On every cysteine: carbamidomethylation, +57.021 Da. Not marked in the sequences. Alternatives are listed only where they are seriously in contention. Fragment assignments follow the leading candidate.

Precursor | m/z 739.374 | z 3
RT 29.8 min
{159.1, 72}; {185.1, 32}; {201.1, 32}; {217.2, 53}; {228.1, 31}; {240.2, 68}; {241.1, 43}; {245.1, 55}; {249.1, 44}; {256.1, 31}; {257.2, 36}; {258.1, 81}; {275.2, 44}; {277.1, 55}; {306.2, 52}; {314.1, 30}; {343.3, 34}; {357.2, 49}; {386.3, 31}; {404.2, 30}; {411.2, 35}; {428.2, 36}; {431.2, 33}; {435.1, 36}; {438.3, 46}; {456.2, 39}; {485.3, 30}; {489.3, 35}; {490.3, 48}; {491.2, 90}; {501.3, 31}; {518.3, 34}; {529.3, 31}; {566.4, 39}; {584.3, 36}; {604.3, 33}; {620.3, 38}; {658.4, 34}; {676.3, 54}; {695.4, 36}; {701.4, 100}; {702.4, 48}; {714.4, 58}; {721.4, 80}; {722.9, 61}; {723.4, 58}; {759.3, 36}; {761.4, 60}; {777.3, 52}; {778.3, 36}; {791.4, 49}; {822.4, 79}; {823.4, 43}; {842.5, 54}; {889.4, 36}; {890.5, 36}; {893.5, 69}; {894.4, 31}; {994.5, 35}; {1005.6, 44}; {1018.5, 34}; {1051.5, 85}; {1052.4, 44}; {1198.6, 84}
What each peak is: b2 = 159.1, y2-H2O = 257.2, y2 = 275.2, b3 = 306.2, y3 = 404.2, y4 = 491.2, y5 = 620.3, y6 = 721.4, b7 = 791.4, y7 = 822.4, y7 M+1 = 823.4, y8 = 893.5, y8 M+1 = 894.4, y9 = 994.5, b9 = 1018.5, y10 = 1051.5, y10 M+1 = 1052.4, y11 = 1198.6
Ranking:
1. SAFEKLDKVFGTATTESEQK: 0.99
Mods: none; Chemical formula: C97H154N24O35; Matched intensity: 33%; Protein: Large ribosomal subunit protein uL4 C-terminal domain-containing protein (CHLRE_09g397697v5, A8J0I0); Taxon: Chlamydomonas reinhardtii

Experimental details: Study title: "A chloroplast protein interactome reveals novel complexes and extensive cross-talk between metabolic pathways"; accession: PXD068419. The sample was prepared from Chlamydomonas reinhardtii. Conditions of this sample: material: cells; genotype: expressing Venus-3xFLAG-tagged chloroplast protein; treatment: anti-FLAG affinity purification; medium: TP medium, air bubbling, 150 umol photons m-2 s-1 light; extract: FLAG pull-down eluate, in-gel tryptic digest. Protein cleavage by trypsin. Run on Orbitrap Fusion Lumos. The fragment scans are low resolution (about ±0.5 m/z).